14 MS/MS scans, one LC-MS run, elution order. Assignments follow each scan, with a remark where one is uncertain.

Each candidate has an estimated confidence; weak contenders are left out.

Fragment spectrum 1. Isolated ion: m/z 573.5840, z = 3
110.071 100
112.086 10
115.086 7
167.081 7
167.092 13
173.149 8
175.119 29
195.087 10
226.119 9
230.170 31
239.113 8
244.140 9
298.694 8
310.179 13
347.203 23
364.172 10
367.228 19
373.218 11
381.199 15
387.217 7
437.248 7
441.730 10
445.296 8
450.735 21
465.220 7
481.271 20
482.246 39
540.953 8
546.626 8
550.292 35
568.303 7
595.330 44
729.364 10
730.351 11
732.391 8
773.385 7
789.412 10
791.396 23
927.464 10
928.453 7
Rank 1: [TMT6plex]-HNSPS[Phospho]GHLTHS[Phospho]R
P(correct): 80%
Lower-ranked matches: [TMT6plex]-HNS[Phospho]PSGHLTHS[Phospho]R (confidence 15%)
The fragments leave the site open.
From protein: Testis-expressed protein 2 (TEX2, Q8IWB9)
What each peak is for the leading candidate: immonium H 110.07 | immonium R-NH3 112.09 | internal GH-CO 167.09 | y1 175.12 | internal GH 195.09 | whole tag 230.17 | internal TH 239.11 | y2-H3PO4 244.14 | b1 367.23 | y3-H3PO4 381.20 | b2 481.27 | y4-H3PO4 482.25 | b3-H2O 550.29 | b3 568.30 | y5-H3PO4 595.33 | y6-H3PO4 732.39 | y7-H3PO4 789.41 | b6-H3PO4 791.40 | b7-H3PO4 928.45

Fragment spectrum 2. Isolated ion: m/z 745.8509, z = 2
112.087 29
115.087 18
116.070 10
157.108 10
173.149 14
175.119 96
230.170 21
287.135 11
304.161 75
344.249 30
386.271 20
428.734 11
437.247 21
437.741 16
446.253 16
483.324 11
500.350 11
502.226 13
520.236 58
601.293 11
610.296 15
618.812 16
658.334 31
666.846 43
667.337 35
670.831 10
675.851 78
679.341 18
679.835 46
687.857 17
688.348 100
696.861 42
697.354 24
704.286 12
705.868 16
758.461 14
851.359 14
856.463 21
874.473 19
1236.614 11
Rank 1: [TMT6plex]-RRFS[Phospho]DSEER
P(correct): 60%
Lower-ranked matches: [TMT6plex]-RRFSDS[Phospho]EER (confidence 35%)
The fragments leave the site open.
From protein: NEDD4-binding protein 1 (N4BP1, O75113)
What each peak is for the leading candidate: immonium R-NH3 112.09 | y1-H2O 157.11 | y1 175.12 | whole tag 230.17 | y2-NH3 287.14 | y2 304.16 | b1 386.27 | b5-H3PO4^2 437.25 | y4-H2O 502.23 | y4 520.24 | p-H3PO4^2 696.86 | y6-H3PO4 704.29 | b4-H3PO4 758.46 | y7-H3PO4 851.36

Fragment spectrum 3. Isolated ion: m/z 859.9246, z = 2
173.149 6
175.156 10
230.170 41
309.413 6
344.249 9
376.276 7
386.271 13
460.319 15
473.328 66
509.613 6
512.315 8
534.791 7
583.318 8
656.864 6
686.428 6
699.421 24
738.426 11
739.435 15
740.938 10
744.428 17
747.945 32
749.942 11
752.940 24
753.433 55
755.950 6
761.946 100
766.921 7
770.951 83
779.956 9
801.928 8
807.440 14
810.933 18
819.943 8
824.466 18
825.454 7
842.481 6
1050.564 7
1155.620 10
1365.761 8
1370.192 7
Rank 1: [TMT6plex]-RGSRS[Phospho]S[Phospho]PEPK[TMT6plex]
P(correct): 50%
Lower-ranked matches: [TMT6plex]-RGS[Phospho]RS[Phospho]SPEPK[TMT6plex] (confidence 25%); [TMT6plex]-RGS[Phospho]RSS[Phospho]PEPK[TMT6plex] (confidence 25%)
The fragments leave the site open.
From protein: Serine/arginine repetitive matrix protein 2 (SRRM2, Q9UQ35)
What each peak is for the leading candidate: whole tag 230.17 | y1 376.28 | b1 386.27 | y2 473.33 | b3-H2O 512.32 | b4 686.43 | y4 699.42 | p-H3PO4^2 810.93

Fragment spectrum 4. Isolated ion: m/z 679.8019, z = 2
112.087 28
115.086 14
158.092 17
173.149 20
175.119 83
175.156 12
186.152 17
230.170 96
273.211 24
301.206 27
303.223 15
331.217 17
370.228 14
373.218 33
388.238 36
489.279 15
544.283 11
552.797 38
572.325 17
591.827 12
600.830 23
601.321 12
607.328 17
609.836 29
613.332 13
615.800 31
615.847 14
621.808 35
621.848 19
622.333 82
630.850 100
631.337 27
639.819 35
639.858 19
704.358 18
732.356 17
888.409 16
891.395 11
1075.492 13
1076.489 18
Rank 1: [TMT6plex]-ASPSC[Carbamidomethyl]SS[Phospho]PTR
P(correct): 85%
Lower-ranked matches: [TMT6plex]-ASPSC[Carbamidomethyl]S[Phospho]SPTR (confidence 10%)
The fragments leave the site open.
Calculated mass: 1357.5900 Da; Matched intensity: 39%; From protein: NOP protein chaperone 1 (NOPCHAP1, Q8N5I9)
What each peak is for the leading candidate: immonium R-NH3 112.09 | y1-NH3 158.09 | y1 175.12 | whole tag 230.17 | a1 273.21 | b1 301.21 | b2-H2O 370.23 | y3 373.22 | b2 388.24 | b4 572.33 | a5 704.36 | b5 732.36 | b7-H3PO4 888.41

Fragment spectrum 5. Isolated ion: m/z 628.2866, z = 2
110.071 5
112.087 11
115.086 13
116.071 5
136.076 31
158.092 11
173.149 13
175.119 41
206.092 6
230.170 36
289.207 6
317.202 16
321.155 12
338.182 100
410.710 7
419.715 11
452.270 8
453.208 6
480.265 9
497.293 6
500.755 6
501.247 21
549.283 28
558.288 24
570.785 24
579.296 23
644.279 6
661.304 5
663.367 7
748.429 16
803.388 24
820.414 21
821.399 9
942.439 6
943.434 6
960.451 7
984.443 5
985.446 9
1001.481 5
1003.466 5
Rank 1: [TMT6plex]-SYS[Phospho]RDYR
P(correct): 99%
Calculated mass: 1254.5597 Da; Matched intensity: 60%; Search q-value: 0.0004; From protein: Transformer-2 protein homolog beta (TRA2B, P62995)
What each peak is: immonium R-NH3 112.09 | immonium Y 136.08 | y1-NH3 158.09 | y1 175.12 | whole tag 230.17 | a1 289.21 | b1 317.20 | y2-NH3 321.16 | y2 338.18 | b5-H3PO4^2 410.71 | a2 452.27 | y3 453.21 | b2 480.27 | b3-H3PO4 549.28 | p-H3PO4^2 579.30 | b5-H3PO4 820.41

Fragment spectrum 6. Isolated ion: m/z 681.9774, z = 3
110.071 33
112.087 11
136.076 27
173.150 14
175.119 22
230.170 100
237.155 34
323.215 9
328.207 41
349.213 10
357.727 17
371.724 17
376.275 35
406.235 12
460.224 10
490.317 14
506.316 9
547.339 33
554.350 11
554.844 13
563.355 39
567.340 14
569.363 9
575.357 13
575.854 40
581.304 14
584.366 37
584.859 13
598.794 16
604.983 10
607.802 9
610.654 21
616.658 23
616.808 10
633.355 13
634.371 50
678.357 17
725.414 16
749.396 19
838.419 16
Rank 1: [TMT6plex]-SRLS[Phospho]SSS[Phospho]SNDSGNK[TMT6plex]
P(correct): 30%
Lower-ranked matches: [TMT6plex]-SRLS[Phospho]SSSS[Phospho]NDSGNK[TMT6plex] (confidence 30%); [TMT6plex]-SRLS[Phospho]SS[Phospho]SSNDSGNK[TMT6plex] (confidence 30%)
The fragments leave the site open.
From protein: Neuroblast differentiation-associated protein AHNAK (AHNAK, Q09666)
What each peak is for the leading candidate: immonium R-NH3 112.09 | whole tag 230.17 | b2^2 237.16 | b4-H3PO4^2 328.21 | b5-H3PO4^2 371.72 | y1 376.28 | y2 490.32 | y3 547.34 | b3-NH3 569.36 | y4 634.37 | y5 749.40

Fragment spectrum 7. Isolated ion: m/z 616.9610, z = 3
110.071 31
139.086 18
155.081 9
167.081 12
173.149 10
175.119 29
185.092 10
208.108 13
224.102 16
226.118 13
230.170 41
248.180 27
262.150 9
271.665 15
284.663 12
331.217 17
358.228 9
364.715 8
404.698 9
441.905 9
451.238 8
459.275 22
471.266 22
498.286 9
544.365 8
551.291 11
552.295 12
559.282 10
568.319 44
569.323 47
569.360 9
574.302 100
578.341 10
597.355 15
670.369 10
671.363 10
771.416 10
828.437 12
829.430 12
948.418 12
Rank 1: [TMT6plex]-TQDPSS[Phospho]PGTTPPQAR
P(correct): 65%
Lower-ranked matches: [TMT6plex]-TQDPSSPGTT[Phospho]PPQAR (confidence 15%); [TMT6plex]-TQDPS[Phospho]SPGTTPPQAR (confidence 10%); [TMT6plex]-TQDPSSPGT[Phospho]TPPQAR (confidence 5%)
The fragments leave the site open.
From protein: Chromatin assembly factor 1 subunit B (CHAF1B, Q13112)
What each peak is for the leading candidate: y1 175.12 | whole tag 230.17 | y5^2 284.66 | b1 331.22 | b2 459.28 | y4 471.27 | y5-NH3 551.29 | y5 568.32 | b3 574.30

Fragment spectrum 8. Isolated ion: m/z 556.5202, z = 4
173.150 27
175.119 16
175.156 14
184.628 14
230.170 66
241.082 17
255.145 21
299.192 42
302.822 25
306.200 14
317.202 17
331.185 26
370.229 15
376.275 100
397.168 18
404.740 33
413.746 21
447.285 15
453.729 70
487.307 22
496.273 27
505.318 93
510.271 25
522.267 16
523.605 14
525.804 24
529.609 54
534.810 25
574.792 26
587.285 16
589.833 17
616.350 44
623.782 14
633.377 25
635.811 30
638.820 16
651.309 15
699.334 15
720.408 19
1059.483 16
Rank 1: [TMT6plex]-RRS[Phospho]QS[Phospho]IEQESQEK[TMT6plex]
P(correct): 99%
Calculated mass: 2222.0499 Da; Matched intensity: 49%; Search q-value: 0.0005; From protein: Pre-mRNA-splicing factor 38B (PRPF38B, Q5VTL8)
What each peak is: whole tag 230.17 | b3-H3PO4^2 306.20 | b4-H3PO4^2 370.23 | y1 376.28 | b5-H3PO4^2 453.73 | y2-H2O 487.31 | y2 505.32 | b6-H3PO4^2 510.27 | b7-H3PO4^2 574.79 | y3-NH3 616.35 | b7^2 623.78 | y3 633.38 | b8-H3PO4^2 638.82 | y4 720.41

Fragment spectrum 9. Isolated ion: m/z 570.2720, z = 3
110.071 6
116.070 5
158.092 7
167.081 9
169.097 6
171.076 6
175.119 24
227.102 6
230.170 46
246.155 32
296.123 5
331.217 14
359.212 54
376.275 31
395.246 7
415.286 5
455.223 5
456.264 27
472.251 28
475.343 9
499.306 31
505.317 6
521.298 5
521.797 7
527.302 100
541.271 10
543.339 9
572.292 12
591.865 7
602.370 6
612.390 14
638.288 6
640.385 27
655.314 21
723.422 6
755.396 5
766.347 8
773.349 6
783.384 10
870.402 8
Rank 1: [TMT6plex]-EPAITSQNS[Phospho]PEAR
P(correct): 90%
Calculated mass: 1707.8032 Da; Matched intensity: 73%; From protein: Transcription elongation factor A protein 1 (TCEA1, P23193)
What each peak is: y1-NH3 158.09 | internal PA 169.10 | y1 175.12 | internal PE 227.10 | whole tag 230.17 | y2 246.16 | a1 331.22 | b1 359.21 | y4-NH3 455.22 | b2 456.26 | y4 472.25 | a3 499.31 | b3 527.30 | y5-H3PO4 541.27 | a4 612.39 | b4 640.39 | y6-H3PO4 655.31 | b5-H2O 723.42 | y8-H3PO4 870.40

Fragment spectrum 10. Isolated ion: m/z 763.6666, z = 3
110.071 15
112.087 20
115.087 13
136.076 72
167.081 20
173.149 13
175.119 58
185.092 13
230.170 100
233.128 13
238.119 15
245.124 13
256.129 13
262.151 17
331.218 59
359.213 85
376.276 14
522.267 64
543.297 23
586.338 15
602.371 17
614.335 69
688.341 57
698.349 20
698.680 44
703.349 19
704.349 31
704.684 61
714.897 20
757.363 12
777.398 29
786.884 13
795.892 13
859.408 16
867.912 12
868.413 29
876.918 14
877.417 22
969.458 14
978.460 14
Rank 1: [TMT6plex]-EPSAYQSSTRS[Phospho]PS[Phospho]PYSR
P(correct): 85%
Lower-ranked matches: [TMT6plex]-EPSAYQS[Phospho]STRSPS[Phospho]PYSR (confidence 5%)
The fragments leave the site open.
Calculated mass: 2287.9715 Da; Matched intensity: 64%; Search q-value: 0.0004; From protein: Cyclin-dependent kinase 12 (CDK12, Q9NYV4)
What each peak is for the leading candidate: immonium R-NH3 112.09 | immonium Y 136.08 | internal PS-H2O 167.08 | y1 175.12 | internal PS 185.09 | whole tag 230.17 | internal PSA-H2O 238.12 | y2-NH3 245.12 | internal PSA 256.13 | y2 262.15 | a1 331.22 | b1 359.21 | y4 522.27 | b3 543.30 | a4 586.34 | b4 614.34 | y6-H3PO4 688.34 | b11-H3PO4^2 703.35 | b5 777.40

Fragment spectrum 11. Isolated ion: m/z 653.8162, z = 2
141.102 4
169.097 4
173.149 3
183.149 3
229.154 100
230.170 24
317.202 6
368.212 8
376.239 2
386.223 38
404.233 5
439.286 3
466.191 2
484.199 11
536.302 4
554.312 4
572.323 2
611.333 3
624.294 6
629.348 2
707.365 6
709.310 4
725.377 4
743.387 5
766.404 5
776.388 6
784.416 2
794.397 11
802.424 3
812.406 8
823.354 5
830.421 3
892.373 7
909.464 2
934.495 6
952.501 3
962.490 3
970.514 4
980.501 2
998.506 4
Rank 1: [TMT6plex]-SS[Phospho]PAGNSPAPL
P(correct): 70%
Lower-ranked matches: [TMT6plex]-SSPAGNS[Phospho]PAPL (confidence 25%)
The fragments leave the site open.
What each peak is for the leading candidate: internal PA-CO 141.10 | internal PA 169.10 | y2 229.15 | whole tag 230.17 | b1 317.20 | b2-H3PO4 386.22 | b2-H2O 466.19 | b2 484.20 | b4-H3PO4 554.31 | b5-H3PO4 611.33 | b5 709.31 | b6-H3PO4 725.38 | b7-H3PO4 812.41 | b6 823.35 | b7-H2O 892.37 | b8-H3PO4 909.46 | b9-H3PO4 980.50

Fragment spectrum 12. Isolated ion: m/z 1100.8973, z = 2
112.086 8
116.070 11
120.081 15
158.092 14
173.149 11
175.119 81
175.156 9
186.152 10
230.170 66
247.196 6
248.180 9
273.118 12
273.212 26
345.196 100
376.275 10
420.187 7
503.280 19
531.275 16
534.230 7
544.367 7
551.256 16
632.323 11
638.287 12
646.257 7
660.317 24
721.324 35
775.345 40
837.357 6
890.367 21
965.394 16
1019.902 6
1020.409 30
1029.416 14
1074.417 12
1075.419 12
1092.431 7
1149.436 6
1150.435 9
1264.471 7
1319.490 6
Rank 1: [TMT6plex]-DWEDDS[Phospho]DEDM[Oxidation]SNFDR
P(correct): 55%
Lower-ranked matches: [TMT6plex]-DWEDDSDEDM[Oxidation]S[Phospho]NFDR (confidence 45%)
The fragments leave the site open.
From protein: Prostaglandin E synthase 3 (PTGES3, Q15185)
What each peak is for the leading candidate: immonium R-NH3 112.09 | immonium F 120.08 | y1-NH3 158.09 | y1 175.12 | whole tag 230.17 | y2-NH3 273.12 | b1 345.20 | y3-NH3 420.19 | a2 503.28 | b2 531.28 | y4-NH3 534.23 | y4 551.26 | a3 632.32 | y5 638.29 | b3 660.32 | y6-CH4SO 721.32 | b4 775.35 | b5 890.37 | y8-CH4SO 965.39 | b7-H3PO4 1074.42 | b7-H3PO4 M+1 1075.42

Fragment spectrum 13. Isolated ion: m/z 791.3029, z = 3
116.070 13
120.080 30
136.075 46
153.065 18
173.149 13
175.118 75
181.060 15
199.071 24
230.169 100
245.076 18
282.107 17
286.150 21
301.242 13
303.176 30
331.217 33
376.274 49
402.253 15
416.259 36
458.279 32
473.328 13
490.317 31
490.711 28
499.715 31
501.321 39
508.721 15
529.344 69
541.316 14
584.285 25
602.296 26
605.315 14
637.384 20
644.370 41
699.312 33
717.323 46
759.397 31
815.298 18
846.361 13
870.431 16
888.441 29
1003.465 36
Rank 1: [TMT6plex]-TSS[Phospho]DDES[Phospho]EEDEDDLLQR
P(correct): 50%
Lower-ranked matches: [TMT6plex]-TS[Phospho]SDDES[Phospho]EEDEDDLLQR (confidence 45%)
The fragments leave the site open.
From protein: U3 small nucleolar RNA-associated protein 18 homolog (UTP18, Q9Y5J1)
What each peak is for the leading candidate: y1 175.12 | whole tag 230.17 | internal DE 245.08 | y2-NH3 286.15 | y2 303.18 | b1 331.22 | y3 416.26 | y4 529.34 | b4-H3PO4 602.30 | y5 644.37 | b5-H3PO4 717.32 | y6 759.40 | b5 815.30 | b6-H3PO4 846.36 | y7-H2O 870.43 | y7 888.44 | y8 1003.47

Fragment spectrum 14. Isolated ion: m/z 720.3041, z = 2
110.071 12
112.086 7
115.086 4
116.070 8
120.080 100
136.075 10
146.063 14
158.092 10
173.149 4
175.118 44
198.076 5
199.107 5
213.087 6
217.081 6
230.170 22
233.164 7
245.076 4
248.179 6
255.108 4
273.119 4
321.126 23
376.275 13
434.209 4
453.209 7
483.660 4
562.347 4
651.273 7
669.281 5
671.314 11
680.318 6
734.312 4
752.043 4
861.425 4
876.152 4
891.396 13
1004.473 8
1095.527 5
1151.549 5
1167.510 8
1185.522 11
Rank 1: [Acetyl]-MFLT[Phospho]RSEYDR
P(correct): 75%
Lower-ranked matches: [Acetyl]-MFLTRS[Phospho]EYDR (confidence 20%)
The fragments leave the site open.
From protein: Proteasome subunit alpha type-5 (PSMA5, P28066)
What each peak is for the leading candidate: immonium R-NH3 112.09 | immonium F 120.08 | immonium Y 136.08 | a1 146.06 | y1-NH3 158.09 | y1 175.12 | internal SE 217.08 | y2-NH3 273.12 | b2 321.13 | b3 434.21 | y3 453.21 | y5-H2O 651.27 | y5 669.28 | p-H3PO4^2 671.31 | b9-H3PO4 1167.51

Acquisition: organism=Homo sapiens. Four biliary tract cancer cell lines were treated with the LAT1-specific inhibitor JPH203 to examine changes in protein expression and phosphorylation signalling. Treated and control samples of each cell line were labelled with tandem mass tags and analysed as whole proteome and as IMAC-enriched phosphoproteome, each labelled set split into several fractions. Experimental condition: strain: KKU-055; material: biliary tract cancer cells; extract: IMAC phosphopeptide enrichment. The digestion used trypsin. Mass spectrometer used: Q Exactive.